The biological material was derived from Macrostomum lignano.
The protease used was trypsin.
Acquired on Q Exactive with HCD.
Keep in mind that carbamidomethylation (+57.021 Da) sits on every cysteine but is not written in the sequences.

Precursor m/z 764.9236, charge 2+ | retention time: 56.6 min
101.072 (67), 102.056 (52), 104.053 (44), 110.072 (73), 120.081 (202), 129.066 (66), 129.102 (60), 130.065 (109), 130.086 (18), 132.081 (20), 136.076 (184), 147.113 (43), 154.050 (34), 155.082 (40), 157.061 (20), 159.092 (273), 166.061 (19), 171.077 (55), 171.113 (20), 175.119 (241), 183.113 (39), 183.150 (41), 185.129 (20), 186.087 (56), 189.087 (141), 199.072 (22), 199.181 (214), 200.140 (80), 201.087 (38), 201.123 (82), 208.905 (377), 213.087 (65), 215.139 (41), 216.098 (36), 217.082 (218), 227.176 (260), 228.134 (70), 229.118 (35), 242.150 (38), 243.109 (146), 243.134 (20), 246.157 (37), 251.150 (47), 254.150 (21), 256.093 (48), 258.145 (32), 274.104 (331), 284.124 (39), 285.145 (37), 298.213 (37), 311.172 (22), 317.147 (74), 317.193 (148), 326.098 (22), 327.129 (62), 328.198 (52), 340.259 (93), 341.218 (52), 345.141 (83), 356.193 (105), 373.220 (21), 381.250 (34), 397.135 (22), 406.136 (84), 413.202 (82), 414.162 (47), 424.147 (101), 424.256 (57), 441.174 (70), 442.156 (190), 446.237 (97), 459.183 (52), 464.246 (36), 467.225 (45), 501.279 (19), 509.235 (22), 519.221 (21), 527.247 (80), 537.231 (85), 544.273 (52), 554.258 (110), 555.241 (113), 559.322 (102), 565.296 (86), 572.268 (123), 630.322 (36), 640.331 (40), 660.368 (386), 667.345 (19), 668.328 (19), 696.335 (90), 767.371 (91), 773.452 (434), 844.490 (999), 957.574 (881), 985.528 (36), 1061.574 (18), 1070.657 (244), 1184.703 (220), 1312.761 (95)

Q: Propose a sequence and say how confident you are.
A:
1) SEGANLLALTIEAAR, 99%

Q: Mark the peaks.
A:
int(GA-CO) 101.072
imm E 102.056
int(GA) 129.066
y1 175.119
int(LA) 185.129
int(AN) 186.087
a2 189.087
b2-H2O 199.072
int(LL-CO) 199.181
int(NL-CO) 200.140
int(EA) 201.087
int(LT) 215.139
b2 217.082
int(LL) 227.176
int(NL) 228.134
int(GAN) 243.109
int(IE) 243.134
y2 246.157
b3-H2O 256.093
b3 274.104
int(LLA) 298.213
a4 317.147
y3 317.193
b4-H2O 327.129
int(NLL) 341.218
b4 345.141
int(GANL) 356.193
b5-H2O 441.174
b5-NH3 442.156
y4 446.237
b5 459.183
a6 544.273
b6-H2O 554.258
b6-NH3 555.241
y5 559.322
b6 572.268
y6 660.368
b7-H2O 667.345
b7-NH3 668.328
y7 773.452
y8 844.490
y9 957.574
y10 1070.657
y11 1184.703
y13 1312.761

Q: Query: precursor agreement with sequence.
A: The computed m/z is 764.9201; the error is therefore +4.6 ppm.